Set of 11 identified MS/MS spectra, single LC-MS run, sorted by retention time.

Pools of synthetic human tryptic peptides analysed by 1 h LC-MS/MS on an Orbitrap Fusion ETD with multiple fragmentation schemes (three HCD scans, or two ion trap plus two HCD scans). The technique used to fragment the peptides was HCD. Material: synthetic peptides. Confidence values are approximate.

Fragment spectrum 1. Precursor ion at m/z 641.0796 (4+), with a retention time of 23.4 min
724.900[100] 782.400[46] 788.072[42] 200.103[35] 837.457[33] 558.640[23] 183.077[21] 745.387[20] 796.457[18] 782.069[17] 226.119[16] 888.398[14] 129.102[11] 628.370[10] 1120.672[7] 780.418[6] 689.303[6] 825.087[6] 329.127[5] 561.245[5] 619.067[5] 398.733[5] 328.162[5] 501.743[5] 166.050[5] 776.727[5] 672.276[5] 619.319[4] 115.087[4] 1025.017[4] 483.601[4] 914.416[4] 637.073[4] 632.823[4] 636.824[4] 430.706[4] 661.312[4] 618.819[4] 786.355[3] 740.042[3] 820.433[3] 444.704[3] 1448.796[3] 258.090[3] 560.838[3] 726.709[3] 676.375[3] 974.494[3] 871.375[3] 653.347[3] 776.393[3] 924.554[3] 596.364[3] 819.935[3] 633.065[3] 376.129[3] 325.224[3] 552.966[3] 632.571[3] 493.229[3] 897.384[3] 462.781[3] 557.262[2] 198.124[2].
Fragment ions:
628.370  y6
796.457  y8 +PA
398.733  y8²⁺
924.554  y9 +K
462.781  y9²⁺
1120.672  y11 +PV
560.838  y11²⁺
596.364  y12²⁺ +A
676.375  y13²⁺ +C(cam)
1448.796  y14 +P
724.900  y14²⁺
483.601  y14³⁺
837.457  y16²⁺ +PQ
558.640  y16³⁺
974.494  y19²⁺ +GGC(cam)
1025.017  y20²⁺ +T
745.387  y22³⁺ +GK
788.072  y23³⁺ +Q
200.103  b2 +AQ
328.162  b3 +Q
888.398  b9
444.704  b9²⁺
493.229  b10²⁺ +P
557.262  b11²⁺ +Q
129.102  y1-H2O
780.418  y15-NH3²⁺
183.077  b2-NH3
871.375  b9-NH3
636.824  precursor-NH3⁴⁺
198.124  int PQ-CO
226.119  int PQ
258.090  int C(cam)P
325.224  int PVK
329.127  int PC(cam)A
376.129  int TGGC(cam)
653.347  int PC(cam)APVK
637.073  precursor-NH3⁴⁺+i
Interpretation: AQQGKTGGC(cam)PQPC(cam)APVKPAPPSSLK [0.99]
Observed mass: 2560.289 Da

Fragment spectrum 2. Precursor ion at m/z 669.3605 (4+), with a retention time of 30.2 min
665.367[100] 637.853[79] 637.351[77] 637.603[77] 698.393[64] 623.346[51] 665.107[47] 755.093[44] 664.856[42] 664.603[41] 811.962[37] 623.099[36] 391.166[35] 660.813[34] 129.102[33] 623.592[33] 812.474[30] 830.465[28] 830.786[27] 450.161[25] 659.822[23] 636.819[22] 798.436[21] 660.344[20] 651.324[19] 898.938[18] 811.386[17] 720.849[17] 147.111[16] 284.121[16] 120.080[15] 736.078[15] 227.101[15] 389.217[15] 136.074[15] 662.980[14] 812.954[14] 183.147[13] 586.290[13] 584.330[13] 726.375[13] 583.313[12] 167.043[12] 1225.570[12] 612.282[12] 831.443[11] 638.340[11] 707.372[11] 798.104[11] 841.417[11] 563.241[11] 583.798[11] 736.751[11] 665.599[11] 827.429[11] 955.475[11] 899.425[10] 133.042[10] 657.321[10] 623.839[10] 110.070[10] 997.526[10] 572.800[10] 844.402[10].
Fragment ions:
389.217  y7²⁺
811.962  y14²⁺
584.330  y15³⁺ +K
665.367  y18³⁺ +GAD
698.393  y19³⁺ +V
736.078  y20³⁺ +L
755.093  y21³⁺ +G
798.104  y22³⁺ +E
830.465  y23³⁺ +P
637.351  y24⁴⁺ +G
664.856  precursor-H2O⁴⁺
665.107  precursor-NH3⁴⁺
284.121  int GPE
110.070  imm(H)
136.074  imm(Y)
637.603  y24⁴⁺+i
637.853  y24⁴⁺+2i
798.436  y22³⁺+i
Interpretation: QGPEGLVGADKPISYRTKPPASIHR [0.90]
Observed mass: 2673.413 Da

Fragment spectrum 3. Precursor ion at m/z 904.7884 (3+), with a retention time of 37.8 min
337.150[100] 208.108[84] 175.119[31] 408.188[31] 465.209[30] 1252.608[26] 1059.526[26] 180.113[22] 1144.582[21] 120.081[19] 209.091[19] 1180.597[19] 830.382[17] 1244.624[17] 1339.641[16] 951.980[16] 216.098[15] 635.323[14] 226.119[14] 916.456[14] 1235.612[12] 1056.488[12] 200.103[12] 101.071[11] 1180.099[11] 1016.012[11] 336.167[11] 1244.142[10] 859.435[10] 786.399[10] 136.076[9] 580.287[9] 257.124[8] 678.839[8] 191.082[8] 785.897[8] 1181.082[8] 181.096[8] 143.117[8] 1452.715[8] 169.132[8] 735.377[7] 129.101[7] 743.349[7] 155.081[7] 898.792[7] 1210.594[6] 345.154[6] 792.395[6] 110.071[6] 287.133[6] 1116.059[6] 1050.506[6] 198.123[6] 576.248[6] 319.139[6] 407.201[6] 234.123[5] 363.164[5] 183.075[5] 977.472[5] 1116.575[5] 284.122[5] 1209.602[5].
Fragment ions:
175.119  y1 +R
580.287  y5
743.349  y6 +Y
830.382  y7 +S
635.323  y11²⁺
678.839  y12²⁺ +S
735.377  y13²⁺ +L
785.897  y14²⁺ +T
859.435  y15²⁺ +F
916.456  y16²⁺ +N
951.980  y17²⁺ +A
1016.012  y18²⁺ +Q
1059.526  y19²⁺ +S
1116.059  y20²⁺ +L
1144.582  y21²⁺ +G
1180.099  y22²⁺ +A
1244.142  y23²⁺ +Q
226.119  b2 +QP
1056.488  y9-NH3
1252.608  y11-NH3
1452.715  y13-NH3
1050.506  y19-H2O²⁺
1235.612  y23-NH3²⁺
208.108  b2-H2O
209.091  b2-NH3
336.167  b3-H2O
337.150  b3-NH3
407.201  b4-H2O
408.188  b4-NH3
465.209  b5-NH3
792.395  b8-H2O
977.472  b10-H2O
101.071  a1
198.123  a2
898.792  precursor-H2O³⁺
200.103  int QA
216.098  int SQ
257.124  int QAG
287.133  int SQA
120.081  imm(F)
136.076  imm(Y)
786.399  y14²⁺+i
1180.597  y22²⁺+i
Interpretation: QPQAGLSQANFTLSPVSRSYGGQYR [0.99]
Observed mass: 2711.343 Da

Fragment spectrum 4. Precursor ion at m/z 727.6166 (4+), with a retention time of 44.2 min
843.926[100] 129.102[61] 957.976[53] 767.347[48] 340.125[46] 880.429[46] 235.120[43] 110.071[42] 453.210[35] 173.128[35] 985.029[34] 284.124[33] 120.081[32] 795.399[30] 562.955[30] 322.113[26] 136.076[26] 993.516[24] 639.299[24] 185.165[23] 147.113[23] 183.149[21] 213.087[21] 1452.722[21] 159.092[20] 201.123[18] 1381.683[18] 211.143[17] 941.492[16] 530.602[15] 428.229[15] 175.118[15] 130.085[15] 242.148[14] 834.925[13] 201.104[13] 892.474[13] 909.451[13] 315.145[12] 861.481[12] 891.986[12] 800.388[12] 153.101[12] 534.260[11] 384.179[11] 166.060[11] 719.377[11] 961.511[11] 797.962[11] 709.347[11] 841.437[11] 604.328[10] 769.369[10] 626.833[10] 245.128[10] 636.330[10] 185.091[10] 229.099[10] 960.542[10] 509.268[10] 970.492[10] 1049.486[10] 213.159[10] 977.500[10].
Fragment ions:
147.113  y1 +K
604.328  y6
861.481  y8 +TR
960.542  y9 +V
626.833  y11²⁺ +YE
1381.683  y12 +E
1452.722  y13 +A
795.399  y14²⁺ +H
530.602  y14³⁺
843.926  y15²⁺ +P
562.955  y15³⁺
909.451  y16²⁺ +M
957.976  y17²⁺ +P
340.125  b3 +DSH
453.210  b4 +L
639.299  b5 +W
767.347  b6 +Q
384.179  b6²⁺
880.429  b7 +L
993.516  b8 +L
129.102  y1-H2O
130.085  y1-NH3
159.092  y3-H2O²⁺
834.925  y15-H2O²⁺
322.113  b3-H2O
173.128  int VT-CO
183.149  int LP-CO
201.104  int PM-CO
201.123  int VT
211.143  int LP
229.099  int PM
235.120  int PH
242.148  int QL
315.145  int WQ
428.229  int LWQ
110.071  imm(H)
136.076  imm(Y)
Interpretation: DSHLWQLLPMPHAEYEVTRPTATSK [0.99]
Observed mass: 2906.437 Da

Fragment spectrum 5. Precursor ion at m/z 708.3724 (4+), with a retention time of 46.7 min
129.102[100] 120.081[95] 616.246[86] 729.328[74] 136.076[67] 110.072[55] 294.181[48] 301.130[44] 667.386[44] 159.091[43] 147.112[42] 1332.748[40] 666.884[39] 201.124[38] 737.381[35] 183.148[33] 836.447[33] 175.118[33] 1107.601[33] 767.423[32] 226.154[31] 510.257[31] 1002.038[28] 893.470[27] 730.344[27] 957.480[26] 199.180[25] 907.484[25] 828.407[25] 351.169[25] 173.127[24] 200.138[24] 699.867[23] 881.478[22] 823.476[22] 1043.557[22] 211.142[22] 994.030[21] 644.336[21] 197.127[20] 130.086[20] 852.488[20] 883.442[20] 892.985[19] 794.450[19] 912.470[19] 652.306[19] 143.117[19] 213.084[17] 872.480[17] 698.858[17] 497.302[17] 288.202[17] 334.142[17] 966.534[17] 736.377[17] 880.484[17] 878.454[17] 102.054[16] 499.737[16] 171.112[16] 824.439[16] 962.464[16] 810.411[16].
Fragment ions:
147.112  y1 +K
294.181  y2 +F
510.257  y4 +SE
737.381  y6 +NI
836.447  y7 +V
907.484  y8 +A
1107.601  y10 +SL
1332.748  y12 +PK
666.884  y12²⁺
823.476  y15²⁺ +LSL
1002.038  y18²⁺ +ENN
301.130  b2 +YH
616.246  b5 +SNN
729.328  b6 +L
828.407  b7 +V
129.102  y1-H2O
130.086  y1-NH3
143.117  int AV-CO
171.112  int AV
173.127  int LS-CO
183.148  int LP-CO
201.124  int LS
211.142  int LP
226.154  int PK
102.054  imm(E)
110.072  imm(H)
120.081  imm(F)
136.076  imm(Y)
667.386  y12²⁺+i
Interpretation: YHSNNLVENNLSLPKSLAVNISEFK [0.99]
Observed mass: 2829.460 Da

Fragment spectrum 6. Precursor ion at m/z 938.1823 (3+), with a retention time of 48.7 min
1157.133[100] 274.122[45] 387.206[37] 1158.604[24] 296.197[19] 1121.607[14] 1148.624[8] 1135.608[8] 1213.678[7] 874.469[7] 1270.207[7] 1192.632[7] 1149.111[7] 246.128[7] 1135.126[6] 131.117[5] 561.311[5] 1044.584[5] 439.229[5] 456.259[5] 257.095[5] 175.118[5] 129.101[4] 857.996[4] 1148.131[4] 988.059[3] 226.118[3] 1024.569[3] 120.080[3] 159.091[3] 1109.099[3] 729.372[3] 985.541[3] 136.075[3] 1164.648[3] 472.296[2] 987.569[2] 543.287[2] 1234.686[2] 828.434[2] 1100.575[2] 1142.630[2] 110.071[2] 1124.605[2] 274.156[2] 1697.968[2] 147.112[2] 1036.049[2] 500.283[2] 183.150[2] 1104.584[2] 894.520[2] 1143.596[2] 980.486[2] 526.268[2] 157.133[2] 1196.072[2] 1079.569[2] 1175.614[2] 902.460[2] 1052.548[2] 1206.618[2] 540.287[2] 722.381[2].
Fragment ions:
175.118  y1 +R
456.259  y4 +PPS
543.287  y5 +S
729.372  y6 +W
828.434  y7 +V
1024.569  y9 +PV
1121.607  y10 +P
561.311  y10²⁺
1234.686  y11 +L
857.996  y15²⁺
987.569  y18²⁺ +TGT
1044.584  y19²⁺ +N
1157.133  y21²⁺ +PQ
1213.678  y22²⁺ +I
1270.207  y23²⁺ +L
274.122  b2 +LC(cam)
387.206  b3 +L
500.283  b4 +I
1135.608  b20²⁺
439.229  y4-NH3
526.268  y5-NH3
1104.584  y10-NH3
1697.968  y15-NH3
1036.049  y19-NH3²⁺
1148.131  y21-H2O²⁺
1148.624  y21-NH3²⁺
980.486  b9-NH3
246.128  a2
472.296  a4
226.118  int PQ
296.197  int PVV
159.091  imm(W)
Interpretation: LC(cam)LIPQNTGTPQRVLPPVVWSPPSR [0.99]
Observed mass: 2811.525 Da

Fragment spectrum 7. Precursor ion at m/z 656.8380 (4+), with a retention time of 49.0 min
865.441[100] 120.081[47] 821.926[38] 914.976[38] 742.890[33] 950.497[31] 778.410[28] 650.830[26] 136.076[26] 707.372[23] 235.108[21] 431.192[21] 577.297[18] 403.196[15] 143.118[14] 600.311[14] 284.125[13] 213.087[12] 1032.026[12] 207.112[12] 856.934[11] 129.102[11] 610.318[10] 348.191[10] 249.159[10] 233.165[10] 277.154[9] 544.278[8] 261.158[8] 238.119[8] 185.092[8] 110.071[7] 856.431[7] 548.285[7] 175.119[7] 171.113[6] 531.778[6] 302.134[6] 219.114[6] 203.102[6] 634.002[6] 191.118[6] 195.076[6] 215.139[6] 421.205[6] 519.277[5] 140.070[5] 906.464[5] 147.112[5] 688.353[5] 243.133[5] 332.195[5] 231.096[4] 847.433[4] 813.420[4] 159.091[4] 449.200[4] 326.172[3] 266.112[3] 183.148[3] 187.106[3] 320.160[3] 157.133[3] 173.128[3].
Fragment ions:
175.119  y1 +R
531.778  y10²⁺
600.311  y11²⁺ +H
650.830  y12²⁺ +T
707.372  y13²⁺ +L
742.890  y14²⁺ +A
778.410  y15²⁺ +A
519.277  y15³⁺
821.926  y16²⁺ +S
548.285  y16³⁺
865.441  y17²⁺ +S
577.297  y17³⁺
914.976  y18²⁺ +V
610.318  y18³⁺
950.497  y19²⁺ +A
634.002  y19³⁺
1032.026  y20²⁺ +Y
688.353  y20³⁺
231.096  b2 +ET
302.134  b3 +A
449.200  b4 +F
813.420  y16-NH3²⁺
856.431  y17-H2O²⁺
856.934  y17-NH3²⁺
906.464  y18-NH3²⁺
213.087  b2-H2O
284.125  b3-H2O
431.192  b4-H2O
544.278  b5-H2O
203.102  a2
421.205  a4
143.118  int AV-CO
171.113  int AV
187.106  int VS
191.118  int AF-CO
207.112  int YA-CO
215.139  int LT
219.114  int AF
233.165  int FL-CO
235.108  int YA
249.159  int LY-CO
261.158  int FL
277.154  int LY
320.160  int TAF
332.195  int AFL
348.191  int LYA
110.071  imm(H)
120.081  imm(F)
136.076  imm(Y)
Interpretation: ETAFLYAVSSAALTHTLARAC(cam)SAGR [0.99]
Observed mass: 2623.323 Da

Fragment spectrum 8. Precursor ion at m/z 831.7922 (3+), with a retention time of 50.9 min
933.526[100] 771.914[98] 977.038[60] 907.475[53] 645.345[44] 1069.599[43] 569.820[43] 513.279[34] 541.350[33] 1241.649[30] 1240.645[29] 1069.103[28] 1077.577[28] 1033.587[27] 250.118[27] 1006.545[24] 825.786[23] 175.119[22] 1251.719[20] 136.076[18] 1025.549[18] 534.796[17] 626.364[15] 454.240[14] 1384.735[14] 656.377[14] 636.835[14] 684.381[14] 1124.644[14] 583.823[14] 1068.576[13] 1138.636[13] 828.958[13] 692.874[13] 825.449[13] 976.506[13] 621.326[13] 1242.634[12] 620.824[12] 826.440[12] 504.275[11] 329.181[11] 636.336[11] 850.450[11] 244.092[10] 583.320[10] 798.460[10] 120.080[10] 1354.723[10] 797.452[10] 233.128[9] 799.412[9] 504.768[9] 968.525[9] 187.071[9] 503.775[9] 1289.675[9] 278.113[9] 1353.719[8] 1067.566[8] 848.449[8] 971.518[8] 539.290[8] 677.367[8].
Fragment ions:
175.119  y1 +R
1289.675  y12
645.345  y12²⁺
771.914  y15²⁺ +PGV
933.526  y18²⁺ +PLL
977.038  y19²⁺ +S
1033.587  y20²⁺ +L
1069.103  y21²⁺ +A
187.071  b2 +GE
244.092  b3 +G
1077.577  y10-H2O
539.290  y10-H2O²⁺
636.336  y12-H2O²⁺
636.835  y12-NH3²⁺
968.525  y19-NH3²⁺
825.786  precursor-H2O³⁺
1069.599  y21²⁺+i
Interpretation: GEGLALSPLLPGVPPPPAMGVPRDR [0.90]
Observed mass: 2492.355 Da

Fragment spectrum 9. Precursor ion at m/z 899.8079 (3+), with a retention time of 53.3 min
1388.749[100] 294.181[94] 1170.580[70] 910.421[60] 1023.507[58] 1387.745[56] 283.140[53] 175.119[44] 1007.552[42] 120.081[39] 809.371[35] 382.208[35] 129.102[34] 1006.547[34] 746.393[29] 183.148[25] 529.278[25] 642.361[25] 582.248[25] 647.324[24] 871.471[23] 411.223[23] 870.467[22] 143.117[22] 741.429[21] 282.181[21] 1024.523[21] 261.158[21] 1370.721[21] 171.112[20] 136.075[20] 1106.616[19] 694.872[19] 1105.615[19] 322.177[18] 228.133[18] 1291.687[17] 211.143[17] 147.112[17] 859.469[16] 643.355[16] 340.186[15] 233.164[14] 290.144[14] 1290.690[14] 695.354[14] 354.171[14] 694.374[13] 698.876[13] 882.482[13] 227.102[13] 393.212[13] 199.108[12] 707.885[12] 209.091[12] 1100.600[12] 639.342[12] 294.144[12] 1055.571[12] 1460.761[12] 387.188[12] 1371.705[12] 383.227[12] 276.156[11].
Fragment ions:
175.119  y1 +R
290.144  y2 +D
582.248  y4 +YE
809.371  y6 +NL
910.421  y7 +T
1023.507  y8 +L
1170.580  y9 +F
171.112  b2 +VA
228.133  b3 +G
1100.600  b12
707.885  b15²⁺ +INS
1290.690  y24-H2O²⁺
698.876  b15-H2O²⁺
143.117  a2
387.188  int ESGL
120.081  imm(F)
136.075  imm(Y)
Interpretation: VAGESGLGKSTLINSLFLTNLYEDR [0.99]
Observed mass: 2696.402 Da

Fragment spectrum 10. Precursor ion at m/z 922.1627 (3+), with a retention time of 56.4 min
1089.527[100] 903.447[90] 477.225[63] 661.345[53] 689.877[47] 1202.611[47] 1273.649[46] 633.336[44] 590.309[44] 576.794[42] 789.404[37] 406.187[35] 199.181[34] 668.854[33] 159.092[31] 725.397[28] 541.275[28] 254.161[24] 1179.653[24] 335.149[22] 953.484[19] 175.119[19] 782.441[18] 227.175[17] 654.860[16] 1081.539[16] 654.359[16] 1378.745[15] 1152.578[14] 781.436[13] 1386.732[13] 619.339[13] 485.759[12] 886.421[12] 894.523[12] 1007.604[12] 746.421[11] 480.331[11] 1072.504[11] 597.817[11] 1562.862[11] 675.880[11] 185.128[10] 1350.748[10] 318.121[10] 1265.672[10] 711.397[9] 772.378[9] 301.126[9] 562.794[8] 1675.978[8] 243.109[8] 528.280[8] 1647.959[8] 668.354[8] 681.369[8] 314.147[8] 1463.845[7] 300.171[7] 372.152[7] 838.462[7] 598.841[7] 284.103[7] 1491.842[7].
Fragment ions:
175.119  y1 +R
335.149  y2 +C(cam)
406.187  y3 +A
477.225  y4 +A
590.309  y5 +L
661.345  y6 +A
789.404  y7 +Q
903.447  y8 +N
1089.527  y9 +W
1202.611  y10 +L
1273.649  y11 +A
1386.732  y12 +L
227.175  b2 +LL
480.331  b4 +PR
894.523  b8
1007.604  b9 +L
1179.653  b11 +GD
654.359  b12²⁺ +Q
1378.745  b13 +A
689.877  b13²⁺
1491.842  b14 +L
746.421  b14²⁺
1562.862  b15 +A
318.121  y2-NH3
772.378  y7-NH3
886.421  y8-NH3
1072.504  y9-NH3
681.369  b13-NH3²⁺
199.181  a2
1350.748  a13
1463.845  a14
185.128  int AL
243.109  int NQ
254.161  int PR
300.171  int LW
314.147  int NQA
372.152  int GDQA
528.280  int PGPYL
668.354  int PRPGPY
159.092  imm(W)
654.860  b12²⁺+i
Interpretation: LLPRPGPYLGDQALALWNQALAAC(cam)R [0.99]
Observed mass: 2763.466 Da

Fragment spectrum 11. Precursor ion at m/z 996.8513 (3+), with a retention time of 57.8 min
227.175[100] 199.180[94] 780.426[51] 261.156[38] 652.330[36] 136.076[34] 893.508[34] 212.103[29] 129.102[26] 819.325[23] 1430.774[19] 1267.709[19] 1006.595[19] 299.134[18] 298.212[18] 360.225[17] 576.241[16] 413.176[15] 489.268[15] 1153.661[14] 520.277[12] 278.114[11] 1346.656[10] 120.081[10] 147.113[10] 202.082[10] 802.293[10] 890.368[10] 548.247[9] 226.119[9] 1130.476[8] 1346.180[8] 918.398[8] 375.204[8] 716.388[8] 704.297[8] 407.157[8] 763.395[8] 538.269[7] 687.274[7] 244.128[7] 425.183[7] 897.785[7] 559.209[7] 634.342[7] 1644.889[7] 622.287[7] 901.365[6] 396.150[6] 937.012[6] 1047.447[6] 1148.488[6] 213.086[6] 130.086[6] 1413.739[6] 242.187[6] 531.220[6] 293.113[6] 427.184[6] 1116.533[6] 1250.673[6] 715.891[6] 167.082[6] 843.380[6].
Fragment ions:
147.113  y1 +K
261.156  y2 +N
360.225  y3 +V
489.268  y4 +E
652.330  y5 +Y
780.426  y6 +K
893.508  y7 +I
1006.595  y8 +L
1153.661  y9 +F
1267.709  y10 +N
1430.774  y11 +Y
715.891  y11²⁺
1644.889  y13 +TL
937.012  y15²⁺ +VE
1346.180  y22²⁺
897.785  y22³⁺
227.175  b2 +IL
298.212  b3 +A
1116.533  b10
129.102  y1-H2O
130.086  y1-NH3
244.128  y2-NH3
763.395  y6-NH3
1250.673  y10-NH3
1413.739  y11-NH3
199.180  a2
202.082  int NS
212.103  int PN
242.187  int IK
278.114  int NY
293.113  int YE
299.134  int PNS
375.204  int NFL
407.157  int YQD
413.176  int PNSN
425.183  int YNF
520.277  int KYEV
538.269  int LYNF
576.241  int PNSNY
704.297  int PNSNYQ
120.081  imm(F)
136.076  imm(Y)
716.388  y11²⁺+i
Interpretation: ILAPNSNYQDVETLYNFLIKYEVNK [0.99]
Observed mass: 2987.532 Da